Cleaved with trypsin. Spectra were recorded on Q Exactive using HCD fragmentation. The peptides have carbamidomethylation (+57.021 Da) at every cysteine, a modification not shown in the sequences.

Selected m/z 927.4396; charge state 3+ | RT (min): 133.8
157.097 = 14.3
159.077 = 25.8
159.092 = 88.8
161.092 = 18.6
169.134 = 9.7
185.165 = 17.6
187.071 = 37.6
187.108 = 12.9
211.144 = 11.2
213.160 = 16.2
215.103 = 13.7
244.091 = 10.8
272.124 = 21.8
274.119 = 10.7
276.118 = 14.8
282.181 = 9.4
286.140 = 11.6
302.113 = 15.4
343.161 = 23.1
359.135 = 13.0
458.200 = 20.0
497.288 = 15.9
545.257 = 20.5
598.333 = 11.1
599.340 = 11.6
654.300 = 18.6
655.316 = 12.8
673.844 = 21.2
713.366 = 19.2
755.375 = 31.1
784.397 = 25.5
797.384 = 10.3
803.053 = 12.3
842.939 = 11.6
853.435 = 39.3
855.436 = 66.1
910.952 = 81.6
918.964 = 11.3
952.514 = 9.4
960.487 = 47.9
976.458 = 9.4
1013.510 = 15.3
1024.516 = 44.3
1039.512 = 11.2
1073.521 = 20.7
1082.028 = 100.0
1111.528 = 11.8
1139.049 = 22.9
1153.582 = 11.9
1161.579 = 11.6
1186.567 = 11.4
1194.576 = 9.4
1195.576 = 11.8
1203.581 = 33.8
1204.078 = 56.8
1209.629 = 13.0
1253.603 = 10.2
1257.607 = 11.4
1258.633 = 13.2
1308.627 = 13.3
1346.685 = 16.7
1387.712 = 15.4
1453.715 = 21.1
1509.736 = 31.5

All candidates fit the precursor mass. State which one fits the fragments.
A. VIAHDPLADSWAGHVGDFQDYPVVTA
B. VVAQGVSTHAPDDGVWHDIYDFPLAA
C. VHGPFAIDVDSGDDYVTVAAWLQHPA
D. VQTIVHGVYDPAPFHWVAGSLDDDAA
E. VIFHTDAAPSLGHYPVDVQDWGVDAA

E, VIFHTDAAPSLGHYPVDVQDWGVDAA.

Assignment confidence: 0.90
Interpreted peaks: 161.092 [y2+] | 276.118 [y3+] | 213.160 [b2+] | 497.288 [b4+] | 598.333 [b5+] | 713.366 [b6+] | 784.397 [b7+] | 855.436 [b8+] | 1039.512 [b10+] | 1209.629 [b12+] | 1346.685 [b13+] | 673.844 [b13++] | 1509.736 [b14+] | 755.375 [b14++] | 853.435 [b16++] | 910.952 [b17++] | 960.487 [b18++] | 1024.516 [b19++] | 1082.028 [b20++] | 1203.581 [b22++] | 1073.521 [b20-NH3++] | 1194.576 [b22-H2O++] | 185.165 [a2+] | 157.097 [int. GV] | 159.077 [int. DA-CO] | 187.071 [int. DA] | 187.108 [int. VD-CO] | 215.103 [int. VD] | 244.091 [int. QD] | 272.124 [int. GVD] | 274.119 [int. DW-CO] | 286.140 [int. VDA] | 302.113 [int. DW] | 343.161 [int. DVQ] | 359.135 [int. DWG] | 458.200 [int. DWGV] | 655.316 [int. PSLGHY] | 159.092 [immonium W] | 1204.078 [b22++ isotope]